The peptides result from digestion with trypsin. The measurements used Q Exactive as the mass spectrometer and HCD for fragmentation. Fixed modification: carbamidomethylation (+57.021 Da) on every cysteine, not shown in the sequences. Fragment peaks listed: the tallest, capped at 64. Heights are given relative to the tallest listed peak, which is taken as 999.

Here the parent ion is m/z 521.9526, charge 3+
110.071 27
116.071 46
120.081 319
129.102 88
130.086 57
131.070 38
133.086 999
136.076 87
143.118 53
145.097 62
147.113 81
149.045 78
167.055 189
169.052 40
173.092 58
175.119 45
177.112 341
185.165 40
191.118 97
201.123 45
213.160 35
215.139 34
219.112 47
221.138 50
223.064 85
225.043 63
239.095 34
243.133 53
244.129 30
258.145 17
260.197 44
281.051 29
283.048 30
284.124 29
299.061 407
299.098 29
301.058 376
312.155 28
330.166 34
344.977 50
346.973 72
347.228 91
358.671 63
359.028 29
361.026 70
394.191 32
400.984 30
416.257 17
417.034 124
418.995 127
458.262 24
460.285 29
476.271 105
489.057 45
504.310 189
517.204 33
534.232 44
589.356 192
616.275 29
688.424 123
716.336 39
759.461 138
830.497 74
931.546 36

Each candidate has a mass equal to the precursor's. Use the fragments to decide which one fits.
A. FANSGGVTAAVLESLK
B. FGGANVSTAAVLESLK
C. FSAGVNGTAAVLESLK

Answer: A

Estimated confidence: firm
Identified fragments: 120.081 -> immonium F | 129.102 -> y1-H2O | 130.086 -> y1-NH3 | 147.113 -> y1 | 191.118 -> a2 | 219.112 -> b2 | 244.129 -> internal TAA | 258.145 -> internal GVT | 260.197 -> y2 | 312.155 -> internal LES-H2O | 330.166 -> internal LES | 347.228 -> y3 | 458.262 -> y4-H2O | 476.271 -> y4 | 517.204 -> b6-NH3 | 534.232 -> b6 | 589.356 -> y5 | 616.275 -> b7-NH3 | 688.424 -> y6 | 716.336 -> b8-H2O | 759.461 -> y7 | 830.497 -> y8 | 931.546 -> y9